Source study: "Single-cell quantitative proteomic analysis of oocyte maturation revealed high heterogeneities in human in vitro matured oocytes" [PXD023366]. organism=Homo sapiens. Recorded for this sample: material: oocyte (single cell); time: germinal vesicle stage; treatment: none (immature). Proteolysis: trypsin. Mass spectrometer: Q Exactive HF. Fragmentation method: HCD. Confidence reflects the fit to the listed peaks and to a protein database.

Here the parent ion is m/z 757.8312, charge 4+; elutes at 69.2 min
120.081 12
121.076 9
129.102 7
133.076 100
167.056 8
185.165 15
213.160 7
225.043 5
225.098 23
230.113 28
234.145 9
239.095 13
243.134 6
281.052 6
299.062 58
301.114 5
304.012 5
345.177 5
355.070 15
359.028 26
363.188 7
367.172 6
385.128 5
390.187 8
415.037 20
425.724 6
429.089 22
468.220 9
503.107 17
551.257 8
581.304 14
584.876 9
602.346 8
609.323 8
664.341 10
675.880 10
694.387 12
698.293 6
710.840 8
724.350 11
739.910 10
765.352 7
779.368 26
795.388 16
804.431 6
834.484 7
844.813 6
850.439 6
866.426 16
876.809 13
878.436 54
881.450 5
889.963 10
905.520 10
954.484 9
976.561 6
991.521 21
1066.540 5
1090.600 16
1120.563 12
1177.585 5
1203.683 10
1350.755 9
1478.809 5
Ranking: {"SHC(+57.02)IAEVENDEM(+15.99)PADLPSLAADFVESK plus a potassium ion in place of a proton (+37.956 Da), site not determined": "possible"}
Neutral mass: 3027.296 Da
Explained peaks:
m/z 225.098: b_2
m/z 866.426: y_8
m/z 795.388: y_7
m/z 876.809: b_15^2
m/z 120.081: imm F
m/z 724.350: y_6
m/z 234.145: y_2
m/z 609.323: y_5
m/z 129.102: y_1-18
m/z 363.188: y_3
m/z 698.293: b_6
m/z 385.128: b_3
m/z 345.177: y_3-18
m/z 1066.540: y_10